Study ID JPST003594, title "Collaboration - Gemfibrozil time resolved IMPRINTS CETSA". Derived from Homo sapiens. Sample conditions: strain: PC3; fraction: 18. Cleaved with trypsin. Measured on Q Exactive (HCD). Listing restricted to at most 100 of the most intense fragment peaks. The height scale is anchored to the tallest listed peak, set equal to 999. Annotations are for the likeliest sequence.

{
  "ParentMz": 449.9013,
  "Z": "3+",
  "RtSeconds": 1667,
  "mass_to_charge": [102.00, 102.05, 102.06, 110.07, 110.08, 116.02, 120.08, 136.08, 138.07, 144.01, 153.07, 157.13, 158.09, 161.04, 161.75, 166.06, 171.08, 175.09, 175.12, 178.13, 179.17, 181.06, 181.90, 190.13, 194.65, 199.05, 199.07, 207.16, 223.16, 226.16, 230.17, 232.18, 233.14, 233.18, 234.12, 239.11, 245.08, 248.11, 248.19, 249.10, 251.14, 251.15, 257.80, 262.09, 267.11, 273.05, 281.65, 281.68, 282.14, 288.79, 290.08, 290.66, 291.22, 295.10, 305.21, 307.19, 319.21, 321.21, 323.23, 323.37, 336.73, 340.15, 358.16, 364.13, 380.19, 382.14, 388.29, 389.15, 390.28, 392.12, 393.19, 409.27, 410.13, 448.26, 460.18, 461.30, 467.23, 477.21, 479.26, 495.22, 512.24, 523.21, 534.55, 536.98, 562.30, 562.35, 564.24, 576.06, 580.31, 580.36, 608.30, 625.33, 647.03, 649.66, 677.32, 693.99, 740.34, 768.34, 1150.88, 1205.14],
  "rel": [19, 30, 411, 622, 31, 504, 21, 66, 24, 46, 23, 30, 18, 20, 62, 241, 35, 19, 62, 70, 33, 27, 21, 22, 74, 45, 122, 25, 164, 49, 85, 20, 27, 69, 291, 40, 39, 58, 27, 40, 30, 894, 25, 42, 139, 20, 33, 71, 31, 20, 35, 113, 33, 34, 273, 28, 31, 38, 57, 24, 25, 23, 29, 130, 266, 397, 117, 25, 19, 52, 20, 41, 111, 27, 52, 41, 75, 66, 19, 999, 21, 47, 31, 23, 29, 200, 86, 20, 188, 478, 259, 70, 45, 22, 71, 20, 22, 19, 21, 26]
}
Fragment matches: b4+ = 495.22, b2+ = 251.15, imm. H = 110.07, y2+ = 580.36, imm. E = 102.06, internal-HED = 382.14, whole tag = 305.21, b3+ = 380.19, b5+ = 608.30, y2-H2O+ = 562.35, a5+ = 580.31, a2+ = 223.16, internal-HE = 267.11, internal-HED-H2O = 364.13, a4+ = 467.23, y2-H2O++ = 281.68, b4-H2O+ = 477.21, b4++ = 248.11, y1++ = 226.16, internal-C[+57.0215]E-CO = 262.09, internal-HE-H2O = 249.10, internal-HE-CO = 239.11, internal-ED = 245.08, internal-C[+57.0215]E = 290.08, internal-EDL = 358.16, b2-H2O+ = 233.14, internal-DLC[+57.0215] = 389.15, internal-EDL-H2O = 340.15, a6+ = 740.34, b6+ = 768.34
Putative peptide: LHEDLC[+57.0215]EK[+304.2071]
Certainty: 0.99
Alternative assignments: -
Precursor error: -0.3 ppm
From protein: Leucine-rich repeat-containing protein 47 (LRRC47, Q8N1G4)
Position in protein: 362-369
Precursor neutral mass: 1346.682 Da